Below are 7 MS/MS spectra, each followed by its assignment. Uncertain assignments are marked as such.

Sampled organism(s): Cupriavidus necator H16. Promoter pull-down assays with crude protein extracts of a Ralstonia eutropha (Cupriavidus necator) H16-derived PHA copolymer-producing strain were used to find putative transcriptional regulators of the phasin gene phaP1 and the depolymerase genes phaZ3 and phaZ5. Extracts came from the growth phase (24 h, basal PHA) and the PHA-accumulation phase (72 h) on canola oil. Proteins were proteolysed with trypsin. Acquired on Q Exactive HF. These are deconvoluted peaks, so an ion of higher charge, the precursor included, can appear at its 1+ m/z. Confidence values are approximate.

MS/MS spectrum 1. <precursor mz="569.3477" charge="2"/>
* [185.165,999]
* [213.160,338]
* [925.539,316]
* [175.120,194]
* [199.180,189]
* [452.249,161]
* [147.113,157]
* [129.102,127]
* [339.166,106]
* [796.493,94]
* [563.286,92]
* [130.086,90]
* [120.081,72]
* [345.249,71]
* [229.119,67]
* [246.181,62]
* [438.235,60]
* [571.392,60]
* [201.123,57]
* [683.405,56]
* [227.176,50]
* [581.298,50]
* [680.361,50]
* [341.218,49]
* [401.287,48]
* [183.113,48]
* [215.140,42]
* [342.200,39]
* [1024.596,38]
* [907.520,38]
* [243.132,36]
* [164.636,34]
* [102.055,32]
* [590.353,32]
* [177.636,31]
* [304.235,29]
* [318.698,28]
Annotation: 102.055 [immonium E], 129.102 [y1-H2O], 130.086 [y1-NH3], 147.113 [y1], 185.165 [a2], 201.123 [internal VE-CO], 213.160 [b2], 215.140 [internal EL-CO], 229.119 [internal VE], 243.132 [internal EL], 246.181 [y2], 339.166 [internal N[Ammonia-loss]LQ], 341.218 [internal LQV], 342.200 [b3], 345.249 [y3], 438.235 [internal N[Ammonia-loss]LQV], 452.249 [internal LN[Ammonia-loss]LQ], 683.405 [y6], 796.493 [y7], 907.520 [y8-H2O], 925.539 [y8], 1024.596 [y9]
Proposed sequence: LVELN[Ammonia-loss]LQVVK, 0.70 / none of these, 0.30

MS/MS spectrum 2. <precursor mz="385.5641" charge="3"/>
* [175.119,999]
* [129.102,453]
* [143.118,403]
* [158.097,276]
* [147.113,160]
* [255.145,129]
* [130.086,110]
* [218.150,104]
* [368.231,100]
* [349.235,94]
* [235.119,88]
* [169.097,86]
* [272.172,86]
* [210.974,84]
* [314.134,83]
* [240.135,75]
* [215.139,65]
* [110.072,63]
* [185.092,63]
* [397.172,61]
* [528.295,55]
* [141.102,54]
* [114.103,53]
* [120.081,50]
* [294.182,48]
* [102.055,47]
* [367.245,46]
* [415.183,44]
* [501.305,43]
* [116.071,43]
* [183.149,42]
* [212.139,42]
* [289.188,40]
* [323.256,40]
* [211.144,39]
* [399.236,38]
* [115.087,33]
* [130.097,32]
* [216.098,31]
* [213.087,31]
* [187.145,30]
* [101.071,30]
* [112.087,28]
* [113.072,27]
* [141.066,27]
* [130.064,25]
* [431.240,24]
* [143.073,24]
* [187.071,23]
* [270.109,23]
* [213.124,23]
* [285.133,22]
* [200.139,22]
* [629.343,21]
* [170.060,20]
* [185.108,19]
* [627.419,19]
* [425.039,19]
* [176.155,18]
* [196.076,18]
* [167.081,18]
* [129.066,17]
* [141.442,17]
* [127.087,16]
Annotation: 102.055 [immonium E], 129.102 [y1-H2O], 130.086 [y1-NH3], 147.113 [y1], 167.081 [b2-H2O], 185.092 [b2], 185.108 [y4-NH3²⁺], 200.139 [y2-H2O], 218.150 [y2], 289.188 [y3], 314.134 [b3], 368.231 [y4-H2O], 397.172 [b4-H2O], 415.183 [b4], 627.419 [y6]
Proposed sequence: [Delta:H(2)C(2)]-TGETIKIPAAK, 0.40 / none of these, 0.60

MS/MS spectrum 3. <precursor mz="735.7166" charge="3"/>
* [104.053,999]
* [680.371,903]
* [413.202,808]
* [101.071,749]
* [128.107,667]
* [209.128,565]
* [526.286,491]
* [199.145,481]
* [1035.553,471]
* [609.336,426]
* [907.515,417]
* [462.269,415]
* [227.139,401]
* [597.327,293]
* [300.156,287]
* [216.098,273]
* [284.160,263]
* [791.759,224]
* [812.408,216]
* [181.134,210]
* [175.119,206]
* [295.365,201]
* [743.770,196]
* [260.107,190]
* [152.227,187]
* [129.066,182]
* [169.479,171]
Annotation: 101.071 [immonium Q], 104.053 [immonium M], 128.107 [a1], 129.066 [internal AG], 175.119 [y1], 199.145 [a2], 209.128 [b2-H2O], 216.098 [internal SQ], 227.139 [b2], 260.107 [internal QM], 284.160 [b3], 300.156 [internal GEL], 413.202 [b4], 462.269 [y4], 526.286 [b5], 597.327 [b6], 609.336 [y5], 680.371 [y6], 812.408 [b8], 1035.553 [y9]
Proposed sequence: [Acetyl]-LAGELASQMQVQNIAFSLSR, 0.90
Precursor error: +0.9 ppm
Cleavages seen: 11 of 19
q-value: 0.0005
Species: Cupriavidus necator

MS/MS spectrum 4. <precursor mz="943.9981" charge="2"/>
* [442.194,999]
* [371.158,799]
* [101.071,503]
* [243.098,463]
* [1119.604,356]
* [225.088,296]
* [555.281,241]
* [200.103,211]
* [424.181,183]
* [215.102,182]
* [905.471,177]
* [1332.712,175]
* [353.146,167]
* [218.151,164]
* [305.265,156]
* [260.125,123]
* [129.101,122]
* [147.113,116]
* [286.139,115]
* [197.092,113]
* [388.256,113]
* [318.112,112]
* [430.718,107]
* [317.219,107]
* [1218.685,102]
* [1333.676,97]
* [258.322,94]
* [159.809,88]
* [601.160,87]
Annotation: 101.071 [immonium Q], 129.101 [y1-H2O], 147.113 [y1], 200.103 [internal QA], 215.102 [a2], 218.151 [y2], 225.088 [b2-H2O], 243.098 [b2], 286.139 [internal DAV], 317.219 [y3], 318.112 [internal MDA], 353.146 [b3-H2O], 371.158 [b3], 388.256 [y4], 424.181 [b4-H2O], 442.194 [b4], 555.281 [b5], 905.471 [y9], 1119.604 [y11], 1218.685 [y12], 1332.712 [y13]
Proposed sequence: [Acetyl]-AEQALNVTLSAIMDAVAK, 0.80 / none of these, 0.20

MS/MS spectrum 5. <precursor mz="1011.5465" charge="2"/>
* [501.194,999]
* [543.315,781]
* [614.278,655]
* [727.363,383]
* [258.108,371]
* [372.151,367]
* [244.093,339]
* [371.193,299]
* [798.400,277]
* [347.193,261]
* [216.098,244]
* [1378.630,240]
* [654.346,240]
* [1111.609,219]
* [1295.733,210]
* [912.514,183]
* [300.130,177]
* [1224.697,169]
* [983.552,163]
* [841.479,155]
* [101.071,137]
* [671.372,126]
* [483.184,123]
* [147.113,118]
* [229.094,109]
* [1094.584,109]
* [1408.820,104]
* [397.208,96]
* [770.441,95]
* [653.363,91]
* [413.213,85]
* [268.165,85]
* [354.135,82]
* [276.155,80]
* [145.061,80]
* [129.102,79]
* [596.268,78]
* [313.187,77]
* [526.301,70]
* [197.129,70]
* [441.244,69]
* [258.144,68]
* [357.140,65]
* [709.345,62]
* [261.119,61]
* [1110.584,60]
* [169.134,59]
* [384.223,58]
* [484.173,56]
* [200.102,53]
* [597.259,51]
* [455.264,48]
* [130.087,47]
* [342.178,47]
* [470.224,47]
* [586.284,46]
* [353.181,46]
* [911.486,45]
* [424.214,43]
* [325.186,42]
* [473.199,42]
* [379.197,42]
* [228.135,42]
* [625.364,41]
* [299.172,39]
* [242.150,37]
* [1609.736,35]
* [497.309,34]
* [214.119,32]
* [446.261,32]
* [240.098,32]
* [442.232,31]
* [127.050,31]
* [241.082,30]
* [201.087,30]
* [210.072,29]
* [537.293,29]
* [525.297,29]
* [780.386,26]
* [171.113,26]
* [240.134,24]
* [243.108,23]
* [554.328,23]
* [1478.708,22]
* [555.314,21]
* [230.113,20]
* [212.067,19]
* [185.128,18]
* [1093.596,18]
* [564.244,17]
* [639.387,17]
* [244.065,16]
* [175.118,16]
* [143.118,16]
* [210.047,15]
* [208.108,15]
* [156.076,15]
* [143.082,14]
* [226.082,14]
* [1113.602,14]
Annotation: 101.071 [immonium Q], 129.102 [y1-H2O], 130.087 [y1-NH3], 143.082 [internal AA], 143.118 [internal AV-CO], 145.061 [a1], 147.113 [y1], 169.134 [internal PV-CO], 171.113 [internal AV], 185.128 [internal LA], 197.129 [internal PV], 200.102 [internal AQ], 201.087 [internal AE], 214.119 [internal AAA], 216.098 [a2], 226.082 [b2-H2O], 228.135 [internal VQ], 230.113 [internal QE-CO], 240.098 [internal QE-H2O], 242.150 [internal IQ], 244.093 [b2], 258.108 [internal QE], 258.144 [y2-H2O], 268.165 [internal PVA], 276.155 [y2], 299.172 [internal AVQ], 313.187 [internal AIQ], 325.186 [internal VQP], 342.178 [internal QAAA], 347.193 [y3], 353.181 [internal QEL-H2O], 371.193 [internal QEL], 372.151 [b3], 384.223 [internal AIQA], 397.208 [internal PVAE], 442.232 [internal AQEL], 446.261 [y4], 473.199 [a4], 483.184 [b4-H2O], 484.173 [b4-NH3], 501.194 [b4], 543.315 [y5], 586.284 [a5], 596.268 [b5-H2O], 614.278 [b5], 653.363 [y6-H2O], 654.346 [y6-NH3], 671.372 [y6], 709.345 [b6-H2O], 727.363 [b6], 770.441 [y7], 780.386 [b7-H2O], 798.400 [b7], 841.479 [y8], 911.486 [b8], 912.514 [y9], 983.552 [y10], 1093.596 [y11-H2O], 1094.584 [y11-NH3], 1110.584 [b10], 1111.609 [y11], 1224.697 [y12], 1295.733 [y13], 1408.820 [y14]
Proposed sequence: [Carbamidomethyl]-DAQELLAIQAAAVQPVAEK, 0.60 / D[Carbamidomethyl]AQELLAIQAAAVQPVAEK, 0.10 / none of these, 0.30

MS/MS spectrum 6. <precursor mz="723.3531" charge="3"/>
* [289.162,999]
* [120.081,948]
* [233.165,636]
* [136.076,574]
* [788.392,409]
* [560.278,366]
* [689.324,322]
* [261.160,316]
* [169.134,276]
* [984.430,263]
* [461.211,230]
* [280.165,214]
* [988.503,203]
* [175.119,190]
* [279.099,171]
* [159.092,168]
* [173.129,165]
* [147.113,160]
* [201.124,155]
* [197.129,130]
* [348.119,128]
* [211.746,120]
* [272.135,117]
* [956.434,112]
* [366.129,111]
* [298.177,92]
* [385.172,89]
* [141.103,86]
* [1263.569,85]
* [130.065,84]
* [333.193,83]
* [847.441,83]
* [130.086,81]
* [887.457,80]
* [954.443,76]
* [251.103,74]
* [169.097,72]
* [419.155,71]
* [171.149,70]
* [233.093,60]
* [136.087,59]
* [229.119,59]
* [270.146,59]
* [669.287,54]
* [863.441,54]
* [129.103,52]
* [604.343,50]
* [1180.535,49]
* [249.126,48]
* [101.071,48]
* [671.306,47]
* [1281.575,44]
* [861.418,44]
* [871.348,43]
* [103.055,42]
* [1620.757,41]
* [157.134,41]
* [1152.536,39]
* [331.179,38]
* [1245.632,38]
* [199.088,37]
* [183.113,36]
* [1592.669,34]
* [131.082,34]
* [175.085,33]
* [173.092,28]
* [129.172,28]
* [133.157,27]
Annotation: 120.081 [immonium F], 169.134 [internal PV-CO], 173.129 [internal VT-CO], 175.119 [y1], 183.113 [internal VT-H2O], 197.129 [internal PV], 201.124 [internal VT], 229.119 [internal VE], 233.165 [a2], 249.126 [internal FT], 261.160 [b2], 272.135 [y2-NH3], 280.165 [internal PVT-H2O], 289.162 [y2], 298.177 [internal PVT], 461.211 [y4], 560.278 [y5], 671.306 [y6-H2O], 689.324 [y6], 788.392 [y7], 871.348 [b8], 887.457 [y8], 954.443 [y18²⁺], 956.434 [a9], 984.430 [b9], 988.503 [y9], 1180.535 [b11], 1263.569 [b12-H2O]
Proposed sequence: IFTDDGEAIPVTVVEVGDNR with a sodium ion in place of a proton (+21.982 Da); the site is not settled, 0.90
Species: Cupriavidus necator

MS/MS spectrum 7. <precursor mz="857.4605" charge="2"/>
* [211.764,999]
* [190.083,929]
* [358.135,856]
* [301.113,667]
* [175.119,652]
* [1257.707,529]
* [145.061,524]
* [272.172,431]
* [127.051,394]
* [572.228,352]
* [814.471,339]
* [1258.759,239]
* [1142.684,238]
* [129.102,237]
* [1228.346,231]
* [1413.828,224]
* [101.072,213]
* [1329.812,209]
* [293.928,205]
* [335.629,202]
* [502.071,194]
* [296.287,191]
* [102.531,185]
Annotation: 101.072 [immonium Q], 145.061 [a1], 175.119 [y1], 301.113 [b2], 358.135 [b3], 572.228 [b5], 814.471 [y7], 1142.684 [y10], 1257.707 [y11], 1413.828 [y13]
Proposed sequence: [Carbamidomethyl]-DQGVDLSKDVLALQR, 0.30 / D[Carbamidomethyl]QGVDLSKDVLALQR, 0.05 / none of these, 0.65